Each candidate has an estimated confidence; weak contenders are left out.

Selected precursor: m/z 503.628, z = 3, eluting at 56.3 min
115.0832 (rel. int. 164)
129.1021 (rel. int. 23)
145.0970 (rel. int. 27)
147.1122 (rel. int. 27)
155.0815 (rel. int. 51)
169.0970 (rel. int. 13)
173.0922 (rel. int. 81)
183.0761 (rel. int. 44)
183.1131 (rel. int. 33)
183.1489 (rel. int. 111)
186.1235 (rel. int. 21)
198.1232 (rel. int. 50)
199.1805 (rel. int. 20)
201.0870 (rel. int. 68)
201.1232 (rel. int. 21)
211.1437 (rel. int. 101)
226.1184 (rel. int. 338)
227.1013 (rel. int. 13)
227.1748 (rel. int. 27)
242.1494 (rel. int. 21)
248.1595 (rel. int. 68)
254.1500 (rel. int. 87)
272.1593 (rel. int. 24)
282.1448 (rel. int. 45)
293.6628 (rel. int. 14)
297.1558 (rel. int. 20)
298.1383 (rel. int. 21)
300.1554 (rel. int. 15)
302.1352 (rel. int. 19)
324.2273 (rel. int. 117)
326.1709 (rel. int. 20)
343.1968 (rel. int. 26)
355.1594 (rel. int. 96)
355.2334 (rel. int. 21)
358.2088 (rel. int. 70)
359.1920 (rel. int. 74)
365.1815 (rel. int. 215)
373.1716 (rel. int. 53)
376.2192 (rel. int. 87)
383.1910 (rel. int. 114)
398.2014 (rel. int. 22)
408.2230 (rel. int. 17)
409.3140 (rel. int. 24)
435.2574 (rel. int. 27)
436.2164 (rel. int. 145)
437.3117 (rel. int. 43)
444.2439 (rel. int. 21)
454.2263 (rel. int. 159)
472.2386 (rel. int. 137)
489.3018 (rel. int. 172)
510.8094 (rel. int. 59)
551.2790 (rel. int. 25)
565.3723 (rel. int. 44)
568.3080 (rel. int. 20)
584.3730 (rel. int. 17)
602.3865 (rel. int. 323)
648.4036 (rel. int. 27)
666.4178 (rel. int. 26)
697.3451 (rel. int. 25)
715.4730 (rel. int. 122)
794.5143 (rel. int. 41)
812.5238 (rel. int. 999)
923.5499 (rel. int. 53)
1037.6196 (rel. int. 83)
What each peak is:
y1 +K: 147.1122
y2 +T: 248.1595
y3 +Q: 376.2192
y4 +L: 489.3018
y5 +L: 602.3865
y6 +L: 715.4730
y7 +P: 812.5238
y9 +PQ: 1037.6196
b2 +EA: 201.0870
b3 +V: 300.1554
b5 +TA: 472.2386
b7 +PQ: 697.3451
y1-H2O: 129.1021
y3-H2O: 358.2088
y3-NH3: 359.1920
y5-H2O: 584.3730
y7-H2O: 794.5143
y8-NH3: 923.5499
y9-NH3++: 510.8094
b2-H2O: 183.0761
b3-H2O: 282.1448
b4-H2O: 383.1910
b5-H2O: 454.2263
b6-H2O: 551.2790
a2: 173.0922
a3: 272.1593
a5: 444.2439
int(AP): 169.0970
int(VT-H2O): 183.1131
int(PL-CO): 183.1489
int(PQ-CO): 198.1232
int(LL-CO): 199.1805
int(VT): 201.1232
int(PL): 211.1437
int(PQ): 226.1184
int(LL): 227.1748
int(LQ): 242.1494
int(APQ): 297.1558
int(PLL): 324.2273
int(LQT): 343.1968
int(LLQ): 355.2334
int(TAPQ): 398.2014
int(PLLL): 437.3117
int(PLLLQ): 565.3723
int(PLLLQT): 666.4178
Matches:
- EAVTAPQPLLLQTK | very strong
Calculated monoisotopic mass: 1507.8610 Da
Matched intensity: 79%
Bond coverage: 10 of 13
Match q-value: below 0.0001
From protein: Histidine kinase group protein (SMACR_02891, A0A8S8ZH53)
Residues: 483-496
Species: Sordaria macrospora
Measured neutral mass: 1507.862 Da
Residues whose order the peaks leave open: E1-A2, T4-A5, P6-Q7

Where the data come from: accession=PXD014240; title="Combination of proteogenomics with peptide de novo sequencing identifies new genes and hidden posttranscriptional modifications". Material from Sordaria macrospora was analysed. Recorded for this sample: strain: R19027 (wild type); genotype: wild type; genome: PRJNA391581; material: mycelium; time: 7 days; medium: BMM liquid medium; method: trypsin digestion, pH 8. The digestion used trypsin.